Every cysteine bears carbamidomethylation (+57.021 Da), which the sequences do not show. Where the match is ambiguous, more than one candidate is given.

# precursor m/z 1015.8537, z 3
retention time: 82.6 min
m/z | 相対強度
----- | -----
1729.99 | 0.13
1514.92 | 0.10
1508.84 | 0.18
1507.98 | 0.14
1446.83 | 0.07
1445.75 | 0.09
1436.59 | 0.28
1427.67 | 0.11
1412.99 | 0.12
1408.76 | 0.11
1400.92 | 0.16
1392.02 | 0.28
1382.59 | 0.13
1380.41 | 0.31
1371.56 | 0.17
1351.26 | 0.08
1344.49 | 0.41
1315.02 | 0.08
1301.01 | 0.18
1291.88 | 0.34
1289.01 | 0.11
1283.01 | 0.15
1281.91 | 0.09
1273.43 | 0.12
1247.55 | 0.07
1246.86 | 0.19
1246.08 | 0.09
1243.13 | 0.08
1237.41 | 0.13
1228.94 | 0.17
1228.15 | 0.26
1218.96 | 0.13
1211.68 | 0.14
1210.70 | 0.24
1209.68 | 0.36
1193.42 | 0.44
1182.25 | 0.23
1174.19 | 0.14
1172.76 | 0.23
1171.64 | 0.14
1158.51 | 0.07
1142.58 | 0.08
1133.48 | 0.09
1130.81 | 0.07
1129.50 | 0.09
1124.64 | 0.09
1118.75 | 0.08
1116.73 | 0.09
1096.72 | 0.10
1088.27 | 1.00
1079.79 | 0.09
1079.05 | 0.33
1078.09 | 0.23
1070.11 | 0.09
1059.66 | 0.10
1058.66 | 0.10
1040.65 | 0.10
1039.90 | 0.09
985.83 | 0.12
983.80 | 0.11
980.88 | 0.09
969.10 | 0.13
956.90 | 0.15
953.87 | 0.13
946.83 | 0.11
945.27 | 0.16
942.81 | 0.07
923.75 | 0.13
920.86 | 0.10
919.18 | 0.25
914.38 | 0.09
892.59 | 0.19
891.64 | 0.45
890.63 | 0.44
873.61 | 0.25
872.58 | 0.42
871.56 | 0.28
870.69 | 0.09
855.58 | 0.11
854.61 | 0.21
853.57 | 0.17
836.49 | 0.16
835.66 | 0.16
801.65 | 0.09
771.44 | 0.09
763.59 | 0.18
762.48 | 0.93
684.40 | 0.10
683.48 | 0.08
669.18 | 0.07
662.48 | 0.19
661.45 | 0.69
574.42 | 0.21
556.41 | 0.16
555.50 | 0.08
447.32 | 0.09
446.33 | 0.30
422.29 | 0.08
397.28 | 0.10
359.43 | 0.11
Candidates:
1. ASQPVAESTPAGLGAAVYEEILQ(deam)TSQSIAR (60%)
Observed mass: 3044.539 Da
Annotated peaks: [(1088.27, "y21(2+)"), (762.48, "y7"), (661.45, "y6"), (891.64, "y8 or b19-H2O(2+)"), (890.63, "y16(2+)"), (1193.42, "b24(2+)"), (1344.49, "b27(2+)"), (1209.68, "b13"), (1291.88, "b26-H2O(2+)"), (1380.41, "y27(2+)"), (446.33, "y4"), (1436.59, "b29(2+)"), (871.56, "b9"), (919.18, "y17(2+)"), (1210.70, "b13 M+1"), (1078.09, "b22(2+)"), (1182.25, "y23(2+)"), (574.42, "y5"), (1246.86, "y24(2+) or y11"), (662.48, "y6 M+1"), (763.59, "y7 M+1"), (1301.01, "b26(2+)"), (556.41, "y5-H2O"), (1400.92, "b28(2+)"), (1507.98, "b17"), (359.43, "y3"), (1408.76, "b16"), (1096.72, "b12"), (447.32, "y4 M+1"), (1039.90, "y20(2+)"), (1142.58, "b23(2+)"), (683.48, "b7")]

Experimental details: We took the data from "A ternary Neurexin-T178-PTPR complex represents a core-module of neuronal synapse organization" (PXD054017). The study's record names Mus musculus and Rattus norvegicus. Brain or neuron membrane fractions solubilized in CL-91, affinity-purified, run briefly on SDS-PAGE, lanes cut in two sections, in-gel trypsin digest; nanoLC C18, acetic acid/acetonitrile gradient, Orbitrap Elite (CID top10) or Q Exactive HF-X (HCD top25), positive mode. Digestion of the proteins employed trypsin. Fragment masses are of low resolution, good to about 0.5 m/z.